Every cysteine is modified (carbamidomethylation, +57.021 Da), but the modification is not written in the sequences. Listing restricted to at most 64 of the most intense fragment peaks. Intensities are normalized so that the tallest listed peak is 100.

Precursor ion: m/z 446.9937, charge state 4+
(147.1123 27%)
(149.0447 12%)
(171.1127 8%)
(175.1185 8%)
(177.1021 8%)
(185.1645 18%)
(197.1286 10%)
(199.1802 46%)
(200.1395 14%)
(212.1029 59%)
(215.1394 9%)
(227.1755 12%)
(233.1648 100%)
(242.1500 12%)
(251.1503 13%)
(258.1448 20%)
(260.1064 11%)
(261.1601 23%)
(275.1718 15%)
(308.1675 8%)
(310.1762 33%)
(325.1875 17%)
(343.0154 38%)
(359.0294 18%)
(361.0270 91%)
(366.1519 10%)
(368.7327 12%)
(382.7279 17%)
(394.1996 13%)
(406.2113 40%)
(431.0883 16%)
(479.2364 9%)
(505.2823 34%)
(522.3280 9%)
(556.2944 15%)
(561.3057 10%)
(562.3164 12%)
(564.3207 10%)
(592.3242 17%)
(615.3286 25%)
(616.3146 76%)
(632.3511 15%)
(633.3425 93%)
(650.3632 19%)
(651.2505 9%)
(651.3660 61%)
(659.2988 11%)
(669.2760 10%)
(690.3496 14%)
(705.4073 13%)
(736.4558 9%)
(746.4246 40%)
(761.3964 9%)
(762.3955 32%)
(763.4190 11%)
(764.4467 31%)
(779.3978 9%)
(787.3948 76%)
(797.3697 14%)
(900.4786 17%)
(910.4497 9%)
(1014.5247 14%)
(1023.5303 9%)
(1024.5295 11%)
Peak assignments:
147.11 → y1
310.18 → y2
669.28 → y5
797.37 → y6
910.45 → y7
1023.53 → y8
171.11 → b2
651.25 → y5-H2O
1024.53 → y8 M+1
Putative peptide: AVLNNHILIKEDDYK
Confidence in the match: 0.90
Elemental formula: C80H129N21O25 | Error: -0.6 ppm | Matched intensity: 9% | Cleavages seen: 7 of 14 | Protein: Nuclear migration protein NUM1 (NUM1, Q00402) | Location: 1929-1943 | Organism: Saccharomyces cerevisiae | Order not shown by the fragments: A1-V2, L3-I7, E11-D13

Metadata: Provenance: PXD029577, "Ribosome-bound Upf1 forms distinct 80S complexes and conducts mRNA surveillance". The material is from Saccharomyces cerevisiae. Protease used: trypsin.